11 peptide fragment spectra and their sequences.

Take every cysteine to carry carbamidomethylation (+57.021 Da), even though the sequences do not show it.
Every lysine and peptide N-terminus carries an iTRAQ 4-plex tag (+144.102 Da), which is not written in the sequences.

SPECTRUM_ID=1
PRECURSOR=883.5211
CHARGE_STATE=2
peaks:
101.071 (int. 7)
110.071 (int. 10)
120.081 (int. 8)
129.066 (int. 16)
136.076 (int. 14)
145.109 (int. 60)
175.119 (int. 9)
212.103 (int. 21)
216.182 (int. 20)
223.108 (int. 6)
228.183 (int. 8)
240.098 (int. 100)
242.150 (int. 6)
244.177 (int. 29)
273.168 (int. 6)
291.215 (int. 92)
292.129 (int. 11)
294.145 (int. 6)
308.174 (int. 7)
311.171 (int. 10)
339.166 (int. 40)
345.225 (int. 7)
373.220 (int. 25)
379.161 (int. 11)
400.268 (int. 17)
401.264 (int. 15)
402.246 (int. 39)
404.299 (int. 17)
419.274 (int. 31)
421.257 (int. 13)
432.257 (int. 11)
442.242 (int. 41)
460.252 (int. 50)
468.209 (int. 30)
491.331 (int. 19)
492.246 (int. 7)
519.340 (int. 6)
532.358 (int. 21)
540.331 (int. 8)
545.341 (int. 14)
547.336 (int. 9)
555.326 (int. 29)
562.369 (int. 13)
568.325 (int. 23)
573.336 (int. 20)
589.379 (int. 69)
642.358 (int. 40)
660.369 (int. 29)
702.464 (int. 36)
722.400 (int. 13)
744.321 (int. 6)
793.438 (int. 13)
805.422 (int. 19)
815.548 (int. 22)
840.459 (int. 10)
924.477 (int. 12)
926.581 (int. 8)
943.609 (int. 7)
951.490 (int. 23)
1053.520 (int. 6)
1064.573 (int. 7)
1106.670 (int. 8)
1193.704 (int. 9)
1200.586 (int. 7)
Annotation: 291.215: y1; 419.274: y2; 532.358: y3; 589.379: y4; 702.464: y5; 815.548: y6; 943.609: y7; 1106.670: y8; 1193.704: y9; 244.177: b1; 373.220: b2; 460.252: b3; 573.336: b4; 660.369: b5; 951.490: b7; 1064.573: b8; 401.264: y2-H2O; 402.246: y2-NH3; 926.581: y7-NH3; 442.242: b3-H2O; 555.326: b4-H2O; 642.358: b5-H2O; 805.422: b6-H2O; 216.182: a1; 345.225: a2; 432.257: a3; 545.341: a4; 242.150: internal QL; 292.129: internal YQ; 379.161: internal SYQ; 492.246: internal LSYQ; 101.071: immonium Q; 136.076: immonium Y; 145.109: tag ion
Peptide: VESLSYQLLGLQK
Reliability: confident
Neutral mass: 1765.028 Da

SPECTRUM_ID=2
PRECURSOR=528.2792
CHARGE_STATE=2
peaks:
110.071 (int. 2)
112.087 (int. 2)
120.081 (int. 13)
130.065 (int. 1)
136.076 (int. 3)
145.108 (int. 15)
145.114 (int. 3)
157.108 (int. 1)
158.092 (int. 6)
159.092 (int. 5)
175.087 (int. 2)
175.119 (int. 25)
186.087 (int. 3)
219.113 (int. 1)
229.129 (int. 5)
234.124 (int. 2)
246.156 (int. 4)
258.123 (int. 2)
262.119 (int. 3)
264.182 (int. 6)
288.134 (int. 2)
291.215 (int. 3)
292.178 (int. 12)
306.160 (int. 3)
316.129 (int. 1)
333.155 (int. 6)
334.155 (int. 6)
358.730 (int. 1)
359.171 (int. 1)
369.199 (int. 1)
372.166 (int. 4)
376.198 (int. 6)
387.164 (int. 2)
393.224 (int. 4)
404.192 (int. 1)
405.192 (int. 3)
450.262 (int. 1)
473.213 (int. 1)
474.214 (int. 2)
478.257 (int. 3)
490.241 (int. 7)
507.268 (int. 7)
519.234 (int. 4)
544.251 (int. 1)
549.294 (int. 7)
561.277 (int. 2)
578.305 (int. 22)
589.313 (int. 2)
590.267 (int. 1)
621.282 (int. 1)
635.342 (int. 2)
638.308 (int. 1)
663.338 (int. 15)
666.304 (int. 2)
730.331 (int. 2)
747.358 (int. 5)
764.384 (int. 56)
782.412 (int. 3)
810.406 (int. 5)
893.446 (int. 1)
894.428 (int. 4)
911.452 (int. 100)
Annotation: 175.119: y1; 246.156: y2; 393.224: y3; 507.268: y4; 578.305: y5; 764.384: y6; 292.178: b1; 478.257: b2; 549.294: b3; 663.338: b4; 810.406: b5; 157.108: y1-H2O; 158.092: y1-NH3; 229.129: y2-NH3; 376.198: y3-NH3; 490.241: y4-NH3; 561.277: y5-NH3; 747.358: y6-NH3; 264.182: a1; 450.262: a2; 635.342: a4; 782.412: a5; 186.087: internal AN; 219.113: internal FA; 234.124: internal NF-CO; 258.123: internal WA; 262.119: internal NF; 333.155: internal ANF; 372.166: internal WAN; 404.192: internal ANFA; 519.234: internal WANF; 112.087: immonium R-NH3; 120.081: immonium F; 159.092: immonium W; 145.108: tag ion
Peptide: FWANFAR
Reliability: confident
Neutral mass: 1054.544 Da

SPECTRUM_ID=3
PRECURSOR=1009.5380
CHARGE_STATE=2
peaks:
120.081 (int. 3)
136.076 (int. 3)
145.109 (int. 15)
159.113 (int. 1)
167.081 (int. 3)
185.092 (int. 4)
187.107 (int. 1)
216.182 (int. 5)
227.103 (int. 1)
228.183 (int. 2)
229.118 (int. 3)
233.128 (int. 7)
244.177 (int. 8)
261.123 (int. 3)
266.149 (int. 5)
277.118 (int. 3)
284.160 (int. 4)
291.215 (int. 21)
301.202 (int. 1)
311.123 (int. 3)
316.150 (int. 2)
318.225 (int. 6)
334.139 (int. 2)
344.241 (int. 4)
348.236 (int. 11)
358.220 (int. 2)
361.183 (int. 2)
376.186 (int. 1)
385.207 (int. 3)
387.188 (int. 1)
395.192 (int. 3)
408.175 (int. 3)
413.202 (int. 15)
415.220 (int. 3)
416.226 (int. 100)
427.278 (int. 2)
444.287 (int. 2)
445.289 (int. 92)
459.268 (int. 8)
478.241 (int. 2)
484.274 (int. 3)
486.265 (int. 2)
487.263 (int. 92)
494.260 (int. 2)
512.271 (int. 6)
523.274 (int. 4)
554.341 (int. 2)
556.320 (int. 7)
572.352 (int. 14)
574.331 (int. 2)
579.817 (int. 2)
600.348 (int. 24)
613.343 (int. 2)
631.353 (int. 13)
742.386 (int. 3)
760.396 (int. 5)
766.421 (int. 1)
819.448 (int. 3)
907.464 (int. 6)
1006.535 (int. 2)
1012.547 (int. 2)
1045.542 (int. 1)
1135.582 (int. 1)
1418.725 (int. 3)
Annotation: 291.215: y1; 348.236: y2; 445.289: y3; 574.331: y4; 631.353: y5; 760.396: y6; 907.464: y7; 1006.535: y8; 1135.582: y9; 1418.725: y12; 244.177: b1; 301.202: b2; 416.226: b3; 487.263: b4; 600.348: b5; 1012.547: b9; 427.278: y3-H2O; 556.320: y4-H2O; 613.343: y5-H2O; 742.386: y6-H2O; 216.182: a1; 459.268: a4; 572.352: a5; 159.113: internal SV-CO; 167.081: internal PS-H2O; 185.092: internal PS; 187.107: internal SV; 227.103: internal EP; 229.118: internal VE; 266.149: internal PSV-H2O; 277.118: internal FE; 284.160: internal PSV; 316.150: internal SVE; 334.139: internal FEG; 376.186: internal EVF; 413.202: internal PSVE; 415.220: internal SVEV; 512.271: internal PSVEV; 120.081: immonium F; 145.109: tag ion
Peptide: VGDAIPSVEVFEGEPGK
Reliability: confident
Neutral mass: 2017.061 Da

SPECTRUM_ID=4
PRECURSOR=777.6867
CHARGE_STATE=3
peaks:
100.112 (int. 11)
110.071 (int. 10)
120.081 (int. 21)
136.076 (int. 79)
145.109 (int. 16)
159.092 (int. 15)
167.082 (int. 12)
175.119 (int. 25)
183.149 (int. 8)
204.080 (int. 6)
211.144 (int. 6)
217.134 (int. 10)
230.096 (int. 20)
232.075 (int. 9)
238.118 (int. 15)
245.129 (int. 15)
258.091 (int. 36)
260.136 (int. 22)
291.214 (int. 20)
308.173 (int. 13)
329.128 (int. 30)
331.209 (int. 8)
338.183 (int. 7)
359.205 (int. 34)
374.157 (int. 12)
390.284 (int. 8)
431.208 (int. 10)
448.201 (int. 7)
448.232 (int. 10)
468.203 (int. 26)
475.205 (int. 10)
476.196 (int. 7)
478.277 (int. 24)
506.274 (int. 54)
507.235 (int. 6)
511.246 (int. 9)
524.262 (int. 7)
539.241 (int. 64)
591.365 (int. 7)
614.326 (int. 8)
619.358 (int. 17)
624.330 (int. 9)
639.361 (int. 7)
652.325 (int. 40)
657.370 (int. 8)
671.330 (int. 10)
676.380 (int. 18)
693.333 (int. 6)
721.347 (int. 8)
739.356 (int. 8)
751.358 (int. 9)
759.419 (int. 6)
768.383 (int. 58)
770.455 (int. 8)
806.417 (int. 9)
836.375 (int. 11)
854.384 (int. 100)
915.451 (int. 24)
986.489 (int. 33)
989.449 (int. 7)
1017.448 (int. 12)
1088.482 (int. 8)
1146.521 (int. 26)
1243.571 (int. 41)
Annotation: 175.119: y1; 338.183: y2; 524.262: y3; 671.330: y4; 768.383: y5; 915.451: y6; 986.489: y7; 1146.521: y8; 1243.571: y9; 308.173: b1; 468.203: b2; 539.241: b3; 652.325: b4; 739.356: b5; 854.384: b6; 1017.448: b7; 1088.482: b8; 507.235: y3-NH3; 751.358: y5-NH3; 721.347: b5-H2O; 836.375: b6-H2O; 511.246: a3; 624.330: a4; 989.449: a7; 204.080: internal CA-CO; 217.134: internal FP-CO; 230.096: internal PC-CO; 232.075: internal CA; 245.129: internal FP; 258.091: internal PC; 329.128: internal APC; 431.208: internal PFW; 476.196: internal PCAF; 120.081: immonium F; 136.076: immonium Y; 159.092: immonium W; 145.109: tag ion
Peptide: YCALSDYAPCAFPFWYR
Reliability: confident
Neutral mass: 2330.038 Da

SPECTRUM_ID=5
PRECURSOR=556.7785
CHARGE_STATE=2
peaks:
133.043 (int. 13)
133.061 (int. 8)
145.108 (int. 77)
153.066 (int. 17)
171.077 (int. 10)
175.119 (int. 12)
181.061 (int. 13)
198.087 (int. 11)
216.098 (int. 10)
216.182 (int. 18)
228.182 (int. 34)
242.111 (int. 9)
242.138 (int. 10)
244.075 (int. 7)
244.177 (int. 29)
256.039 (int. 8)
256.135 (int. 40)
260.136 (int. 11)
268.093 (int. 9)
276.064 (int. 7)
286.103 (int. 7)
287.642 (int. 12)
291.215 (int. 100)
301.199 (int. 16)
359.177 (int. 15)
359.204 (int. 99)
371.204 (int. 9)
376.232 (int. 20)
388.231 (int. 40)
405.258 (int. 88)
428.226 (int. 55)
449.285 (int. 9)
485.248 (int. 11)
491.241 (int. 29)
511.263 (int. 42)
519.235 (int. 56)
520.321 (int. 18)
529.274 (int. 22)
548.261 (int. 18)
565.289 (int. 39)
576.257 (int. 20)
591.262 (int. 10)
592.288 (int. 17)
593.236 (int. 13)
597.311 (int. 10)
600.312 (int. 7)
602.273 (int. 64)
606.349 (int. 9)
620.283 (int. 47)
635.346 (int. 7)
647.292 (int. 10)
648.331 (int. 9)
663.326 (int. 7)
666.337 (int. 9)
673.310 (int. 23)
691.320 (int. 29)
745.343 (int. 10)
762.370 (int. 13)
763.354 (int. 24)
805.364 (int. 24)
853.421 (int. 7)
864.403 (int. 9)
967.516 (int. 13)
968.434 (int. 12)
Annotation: 291.215: y1; 449.285: y3; 520.321: y4; 635.346: y5; 853.421: y7; 260.136: b1; 593.236: b4; 548.261: precursor-NH3(2+); 145.108: tag ion
Peptide: DSMDAGTK
Reliability: probable
Neutral mass: 1111.542 Da

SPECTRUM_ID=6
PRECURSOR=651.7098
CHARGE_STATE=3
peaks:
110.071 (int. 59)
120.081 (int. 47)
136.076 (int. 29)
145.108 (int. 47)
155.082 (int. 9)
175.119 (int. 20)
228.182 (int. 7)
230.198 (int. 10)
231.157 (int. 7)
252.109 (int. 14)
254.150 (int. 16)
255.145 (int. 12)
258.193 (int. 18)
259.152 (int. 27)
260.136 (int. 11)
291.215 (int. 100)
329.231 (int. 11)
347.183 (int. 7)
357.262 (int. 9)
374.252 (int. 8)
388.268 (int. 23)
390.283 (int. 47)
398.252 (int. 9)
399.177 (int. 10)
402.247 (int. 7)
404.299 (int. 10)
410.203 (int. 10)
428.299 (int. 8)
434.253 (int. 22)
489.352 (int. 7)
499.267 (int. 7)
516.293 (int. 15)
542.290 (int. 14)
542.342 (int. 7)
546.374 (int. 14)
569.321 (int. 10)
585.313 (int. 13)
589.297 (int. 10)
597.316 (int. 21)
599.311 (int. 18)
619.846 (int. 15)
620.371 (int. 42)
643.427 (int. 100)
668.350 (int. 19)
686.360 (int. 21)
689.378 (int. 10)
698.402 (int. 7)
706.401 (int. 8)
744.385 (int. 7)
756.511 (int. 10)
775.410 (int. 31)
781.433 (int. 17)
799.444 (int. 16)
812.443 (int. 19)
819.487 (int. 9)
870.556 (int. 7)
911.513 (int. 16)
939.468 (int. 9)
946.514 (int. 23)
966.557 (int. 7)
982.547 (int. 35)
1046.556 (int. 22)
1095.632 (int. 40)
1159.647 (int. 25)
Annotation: 291.215: y1; 390.283: y2; 489.352: y3; 546.374: y4; 643.427: y5; 756.511: y6; 870.556: y7; 259.152: b1; 585.313: b5; 686.360: b6; 799.444: b7; 946.514: b8; 542.290: b9(2+); 599.311: b10(2+); 668.350: b6-H2O; 781.433: b7-H2O; 231.157: a1; 155.082: internal PG; 252.109: internal HN; 254.150: internal PGV; 399.177: internal FHN; 499.267: internal TIFH; 110.071: immonium H; 120.081: immonium F; 145.108: tag ion
Peptide: NPGTATIFHNIPGVVK
Reliability: confident
Neutral mass: 1952.108 Da

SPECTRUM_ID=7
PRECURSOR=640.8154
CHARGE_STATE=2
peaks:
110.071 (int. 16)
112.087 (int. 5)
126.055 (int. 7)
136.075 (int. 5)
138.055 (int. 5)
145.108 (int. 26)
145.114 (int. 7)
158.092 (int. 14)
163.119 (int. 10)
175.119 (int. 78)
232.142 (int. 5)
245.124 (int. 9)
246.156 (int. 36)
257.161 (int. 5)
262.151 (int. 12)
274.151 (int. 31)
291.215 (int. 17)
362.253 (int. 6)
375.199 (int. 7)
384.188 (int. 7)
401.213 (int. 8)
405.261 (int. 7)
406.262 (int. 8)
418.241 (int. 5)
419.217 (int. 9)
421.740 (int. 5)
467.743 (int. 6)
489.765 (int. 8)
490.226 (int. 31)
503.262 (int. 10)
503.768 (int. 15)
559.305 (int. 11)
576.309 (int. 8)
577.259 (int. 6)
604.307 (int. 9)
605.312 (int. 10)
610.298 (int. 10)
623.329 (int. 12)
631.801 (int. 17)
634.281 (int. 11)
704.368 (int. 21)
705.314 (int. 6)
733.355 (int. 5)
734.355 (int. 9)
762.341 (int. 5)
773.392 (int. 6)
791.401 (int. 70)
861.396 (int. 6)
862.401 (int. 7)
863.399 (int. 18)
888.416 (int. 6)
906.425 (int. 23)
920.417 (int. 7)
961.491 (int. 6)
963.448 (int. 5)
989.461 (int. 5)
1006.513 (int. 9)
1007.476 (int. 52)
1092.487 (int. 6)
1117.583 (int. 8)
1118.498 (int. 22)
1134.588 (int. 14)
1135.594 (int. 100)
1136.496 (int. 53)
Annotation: 175.119: y1; 262.151: y2; 418.241: y4; 576.309: y6; 704.368: y8; 791.401: y9; 906.425: y10; 1007.476: y11; 274.151: b1; 375.199: b2; 490.226: b3; 577.259: b4; 634.281: b5; 705.314: b6; 762.341: b7; 920.417: b9; 158.092: y1-NH3; 245.124: y2-NH3; 401.213: y4-NH3; 773.392: y9-H2O; 888.416: y10-H2O; 989.461: y11-H2O; 246.156: a1; 112.087: immonium R-NH3; 145.108: tag ion
Peptide: ETDSGAGTGVSR
Reliability: confident
Neutral mass: 1279.616 Da

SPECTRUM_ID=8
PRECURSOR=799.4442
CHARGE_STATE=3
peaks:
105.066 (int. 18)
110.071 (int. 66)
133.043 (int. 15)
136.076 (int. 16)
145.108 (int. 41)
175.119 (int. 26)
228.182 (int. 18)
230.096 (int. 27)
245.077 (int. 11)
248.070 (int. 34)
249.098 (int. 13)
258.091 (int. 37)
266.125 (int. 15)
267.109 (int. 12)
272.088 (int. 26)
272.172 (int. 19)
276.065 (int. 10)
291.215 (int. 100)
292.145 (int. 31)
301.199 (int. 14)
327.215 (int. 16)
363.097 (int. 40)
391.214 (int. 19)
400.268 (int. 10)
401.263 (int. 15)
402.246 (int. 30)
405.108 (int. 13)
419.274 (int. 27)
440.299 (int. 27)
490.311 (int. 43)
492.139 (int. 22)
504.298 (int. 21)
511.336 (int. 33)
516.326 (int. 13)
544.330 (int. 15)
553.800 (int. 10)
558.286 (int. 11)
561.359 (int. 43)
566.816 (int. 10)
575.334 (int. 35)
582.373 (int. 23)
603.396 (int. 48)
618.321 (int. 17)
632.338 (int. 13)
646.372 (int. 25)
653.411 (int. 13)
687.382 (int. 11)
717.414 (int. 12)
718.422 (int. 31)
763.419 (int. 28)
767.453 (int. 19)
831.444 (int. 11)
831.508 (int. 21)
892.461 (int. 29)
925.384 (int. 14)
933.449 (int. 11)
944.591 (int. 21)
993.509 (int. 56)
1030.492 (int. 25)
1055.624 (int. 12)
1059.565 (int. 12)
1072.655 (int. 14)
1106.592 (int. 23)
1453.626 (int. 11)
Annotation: 291.215: y1; 419.274: y2; 490.311: y3; 603.396: y4; 718.422: y5; 831.508: y6; 944.591: y7; 1072.655: y8; 292.145: b1; 391.214: b2; 504.298: b3; 575.334: b4; 646.372: b5; 717.414: b6; 1059.565: b10; 401.263: y2-H2O; 402.246: y2-NH3; 1055.624: y8-NH3; 327.215: b2-CH4SO; 440.299: b3-CH4SO; 511.336: b4-CH4SO; 582.373: b5-CH4SO; 653.411: b6-CH4SO; 767.453: b8-CH4SO; 110.071: immonium H; 145.108: tag ion
Peptide: M[Oxidation]VLAAAGGVEHQQLLDLAQK
Reliability: confident
Neutral mass: 2395.311 Da

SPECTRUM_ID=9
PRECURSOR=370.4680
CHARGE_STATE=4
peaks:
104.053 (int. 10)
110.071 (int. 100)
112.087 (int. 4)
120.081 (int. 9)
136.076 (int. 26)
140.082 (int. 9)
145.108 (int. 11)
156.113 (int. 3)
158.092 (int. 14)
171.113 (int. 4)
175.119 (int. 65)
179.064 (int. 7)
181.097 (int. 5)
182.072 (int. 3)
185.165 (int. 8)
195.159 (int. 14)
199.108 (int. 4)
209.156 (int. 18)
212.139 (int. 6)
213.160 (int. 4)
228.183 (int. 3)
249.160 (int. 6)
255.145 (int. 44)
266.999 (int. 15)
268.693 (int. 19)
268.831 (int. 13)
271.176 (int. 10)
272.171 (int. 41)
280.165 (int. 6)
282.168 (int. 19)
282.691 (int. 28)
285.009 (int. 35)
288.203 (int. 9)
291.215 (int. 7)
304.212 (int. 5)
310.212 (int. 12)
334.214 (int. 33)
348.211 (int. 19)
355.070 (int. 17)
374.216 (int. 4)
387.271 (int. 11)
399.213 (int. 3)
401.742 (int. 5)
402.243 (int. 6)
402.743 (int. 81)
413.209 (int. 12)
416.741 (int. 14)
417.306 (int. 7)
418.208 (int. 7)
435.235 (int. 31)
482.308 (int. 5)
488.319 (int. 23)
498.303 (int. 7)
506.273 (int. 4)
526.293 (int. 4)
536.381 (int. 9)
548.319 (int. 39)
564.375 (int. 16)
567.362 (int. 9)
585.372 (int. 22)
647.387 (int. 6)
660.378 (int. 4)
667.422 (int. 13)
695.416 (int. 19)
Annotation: 175.119: y1; 272.171: y2; 435.235: y3; 548.319: y4; 647.387: y5; 417.306: b1; 209.156: b1(2+); 564.375: b2; 282.691: b2(2+); 695.416: b3; 348.211: b3(2+); 416.741: b4(2+); 158.092: y1-NH3; 255.145: y2-NH3; 418.208: y3-NH3; 536.381: a2; 667.422: a3; 185.165: internal VL-CO; 213.160: internal VL; 104.053: immonium M; 110.071: immonium H; 112.087: immonium R-NH3; 120.081: immonium F; 136.076: immonium Y; 145.108: tag ion
Peptide: KFMHVLYPR
Reliability: confident
Neutral mass: 1477.843 Da

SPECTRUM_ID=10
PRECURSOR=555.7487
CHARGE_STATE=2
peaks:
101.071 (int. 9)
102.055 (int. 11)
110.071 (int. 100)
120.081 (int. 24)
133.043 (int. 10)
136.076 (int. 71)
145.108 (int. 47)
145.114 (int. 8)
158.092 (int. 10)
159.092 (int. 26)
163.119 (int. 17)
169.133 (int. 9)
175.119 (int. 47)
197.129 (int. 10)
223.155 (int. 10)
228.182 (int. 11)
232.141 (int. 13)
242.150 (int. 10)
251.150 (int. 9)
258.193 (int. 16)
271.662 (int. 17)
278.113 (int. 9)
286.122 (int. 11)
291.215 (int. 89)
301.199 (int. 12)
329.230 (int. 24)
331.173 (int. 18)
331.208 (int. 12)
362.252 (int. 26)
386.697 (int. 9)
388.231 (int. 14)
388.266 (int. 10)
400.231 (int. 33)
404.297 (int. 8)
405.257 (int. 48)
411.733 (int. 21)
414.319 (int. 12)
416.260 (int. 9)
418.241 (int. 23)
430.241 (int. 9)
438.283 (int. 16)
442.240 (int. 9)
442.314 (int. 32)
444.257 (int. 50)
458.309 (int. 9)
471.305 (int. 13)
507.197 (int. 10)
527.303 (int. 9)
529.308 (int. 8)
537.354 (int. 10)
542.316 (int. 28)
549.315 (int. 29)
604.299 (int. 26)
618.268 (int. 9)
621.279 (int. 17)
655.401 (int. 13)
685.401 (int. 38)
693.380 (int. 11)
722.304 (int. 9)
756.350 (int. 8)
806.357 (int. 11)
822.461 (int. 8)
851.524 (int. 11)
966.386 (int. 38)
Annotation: 175.119: y1; 604.299: y4; 806.357: y6; 507.197: b3; 158.092: y1-NH3; 133.043: immonium C(cam); 159.092: immonium W; 145.108: tag ion
Peptide: CSDGWWR
Reliability: probable
Neutral mass: 1109.483 Da

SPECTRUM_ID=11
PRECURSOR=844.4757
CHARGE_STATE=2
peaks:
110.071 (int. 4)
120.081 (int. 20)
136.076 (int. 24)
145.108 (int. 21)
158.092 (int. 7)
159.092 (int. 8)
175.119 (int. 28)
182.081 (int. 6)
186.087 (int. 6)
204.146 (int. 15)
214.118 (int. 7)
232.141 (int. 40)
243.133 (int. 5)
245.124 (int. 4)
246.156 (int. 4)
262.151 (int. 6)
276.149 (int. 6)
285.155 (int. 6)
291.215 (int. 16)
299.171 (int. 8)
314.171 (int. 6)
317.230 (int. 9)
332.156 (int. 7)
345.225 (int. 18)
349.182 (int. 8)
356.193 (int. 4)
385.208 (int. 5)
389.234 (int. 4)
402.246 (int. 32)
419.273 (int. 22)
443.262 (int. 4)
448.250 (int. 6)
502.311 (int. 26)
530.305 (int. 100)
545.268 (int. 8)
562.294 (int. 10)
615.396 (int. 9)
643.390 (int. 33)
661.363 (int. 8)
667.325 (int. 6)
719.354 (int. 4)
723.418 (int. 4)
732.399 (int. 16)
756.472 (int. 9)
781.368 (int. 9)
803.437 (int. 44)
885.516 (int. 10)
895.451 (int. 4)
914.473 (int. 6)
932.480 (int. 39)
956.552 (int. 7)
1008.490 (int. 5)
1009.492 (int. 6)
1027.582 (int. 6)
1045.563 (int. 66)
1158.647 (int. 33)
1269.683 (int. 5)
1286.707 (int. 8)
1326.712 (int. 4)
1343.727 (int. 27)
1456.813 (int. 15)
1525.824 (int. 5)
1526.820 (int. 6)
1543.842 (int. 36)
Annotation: 175.119: y1; 262.151: y2; 349.182: y3; 448.250: y4; 562.294: y5; 661.363: y6; 732.399: y7; 803.437: y8; 932.480: y9; 1045.563: y10; 1158.647: y11; 1286.707: y12; 1343.727: y13; 1456.813: y14; 232.141: b1; 345.225: b2; 402.246: b3; 530.305: b4; 643.390: b5; 756.472: b6; 885.516: b7; 956.552: b8; 1027.582: b9; 158.092: y1-NH3; 245.124: y2-NH3; 332.156: y3-NH3; 545.268: y5-NH3; 914.473: y9-H2O; 1269.683: y12-NH3; 1326.712: y13-NH3; 204.146: a1; 317.230: a2; 502.311: a4; 615.396: a5; 186.087: internal GQ; 214.118: internal VN; 243.133: internal LE; 285.155: internal AVN; 299.171: internal LGQ; 314.171: internal LEA; 356.193: internal AAVN; 385.208: internal LEAA; 145.108: tag ion
Peptide: SLGQILEAAVNVSSR
Reliability: confident
Neutral mass: 1686.937 Da

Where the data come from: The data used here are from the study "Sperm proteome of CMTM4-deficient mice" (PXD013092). The material is from Mus musculus. Enzyme: trypsin. Spectrometer: Q Exactive.